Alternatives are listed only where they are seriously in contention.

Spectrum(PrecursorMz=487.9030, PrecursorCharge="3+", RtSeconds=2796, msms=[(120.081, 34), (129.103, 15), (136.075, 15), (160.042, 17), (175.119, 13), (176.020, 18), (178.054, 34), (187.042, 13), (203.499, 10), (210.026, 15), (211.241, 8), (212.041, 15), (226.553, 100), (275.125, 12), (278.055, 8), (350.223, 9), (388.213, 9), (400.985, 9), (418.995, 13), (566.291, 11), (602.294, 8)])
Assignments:
175.119	y1 +R
566.291	y4 +EYV
275.125	b2 +HH
388.213	b3 +L
602.294	b5-18
120.081	immonium F
136.075	immonium Y
Sequences that fit:
  HHLMTFEEYVR 90%
PTMs: none | Molecular formula: C66H96N18O18S | Calculated monoisotopic mass: 1460.6871 Da | Mass error: +0.1 ppm | Matched intensity: 26% | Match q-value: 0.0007 | Residues the ladder does not order: M4-E7, E8-V10

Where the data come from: The specimen is from Fervidobacterium changbaicum. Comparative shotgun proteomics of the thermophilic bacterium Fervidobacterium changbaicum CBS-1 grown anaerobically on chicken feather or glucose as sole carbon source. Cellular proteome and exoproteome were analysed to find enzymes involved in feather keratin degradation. Sample conditions: strain: CBS-1; genome: CP026721. Enzyme: trypsin. Spectra were acquired on Orbitrap Exploris 480.